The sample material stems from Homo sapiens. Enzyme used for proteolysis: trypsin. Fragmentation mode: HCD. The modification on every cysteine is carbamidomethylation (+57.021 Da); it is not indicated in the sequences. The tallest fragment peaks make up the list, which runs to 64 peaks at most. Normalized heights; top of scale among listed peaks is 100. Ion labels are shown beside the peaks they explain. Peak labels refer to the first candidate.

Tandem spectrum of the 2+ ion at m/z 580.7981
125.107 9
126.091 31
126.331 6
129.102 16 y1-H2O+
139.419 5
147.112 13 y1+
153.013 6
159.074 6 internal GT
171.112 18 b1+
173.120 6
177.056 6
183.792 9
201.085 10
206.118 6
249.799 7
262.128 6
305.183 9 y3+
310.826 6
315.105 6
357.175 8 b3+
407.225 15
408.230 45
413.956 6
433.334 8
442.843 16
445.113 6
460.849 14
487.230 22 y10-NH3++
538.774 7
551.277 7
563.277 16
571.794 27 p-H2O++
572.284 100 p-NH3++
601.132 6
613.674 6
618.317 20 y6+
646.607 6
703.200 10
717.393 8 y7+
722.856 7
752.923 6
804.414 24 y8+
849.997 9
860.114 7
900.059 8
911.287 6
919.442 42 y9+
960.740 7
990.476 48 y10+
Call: (ac)-KADSVANQGTK
Certainty: 99%
Modifications: acetylation on the N-terminus
Precursor mass error: -1.4 ppm
Share of listed intensity explained: 52%
Source protein: Ribosome-binding protein 1 (RRBP1, Q9P2E9)
Residues: 549-559
Organism: Homo sapiens
Measured neutral mass: 1159.582 Da